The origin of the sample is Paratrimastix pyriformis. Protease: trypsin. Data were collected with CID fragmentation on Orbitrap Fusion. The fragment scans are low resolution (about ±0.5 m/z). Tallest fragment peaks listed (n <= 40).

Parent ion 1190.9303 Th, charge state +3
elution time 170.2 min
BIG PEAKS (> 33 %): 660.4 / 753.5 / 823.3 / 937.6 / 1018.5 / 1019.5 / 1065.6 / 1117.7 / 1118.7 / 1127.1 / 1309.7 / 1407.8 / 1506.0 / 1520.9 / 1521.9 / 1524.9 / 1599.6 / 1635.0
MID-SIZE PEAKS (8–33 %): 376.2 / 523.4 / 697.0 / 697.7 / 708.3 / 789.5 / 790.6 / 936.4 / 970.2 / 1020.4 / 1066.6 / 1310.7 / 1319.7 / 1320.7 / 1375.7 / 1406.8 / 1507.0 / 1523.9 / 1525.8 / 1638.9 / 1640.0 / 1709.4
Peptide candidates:
#1 [TMT6plex]-MSLFDIEDETIDAEVLNSMAVTQEHFK[TMT6plex], probability 99%
Calculated mass: 3569.7675 Da; Error: +0.4 ppm; Bonds covered: 17 of 26; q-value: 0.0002; Species: Paratrimastix pyriformis; Observed mass: 3569.769 Da; Stretches of unproven order: M1-L3, D8-E9, T10-I11, A13-L16, M19-A20, T22-Q23
Explained peaks:
376.2,y(1) +K[TMT6plex]
523.4,y(2) +F
660.4,y(3) +H
789.5,y(4) +E
1018.5,y(6) +TQ
1117.7,y(7) +V
1319.7,y(9) +MA
1406.8,y(10) +S
1520.9,y(11) +N
1506.0,y(24)(2+)
708.3,b(4)
823.3,b(5) +D
936.4,b(6) +I
1065.6,b(7) +E
1309.7,b(9) +DE
1523.9,b(11) +TI
1638.9,b(12) +D
1524.9,b(25)(2+)
1019.5,y(6) isotope
1310.7,b(9) isotope
1640.0,b(12) isotope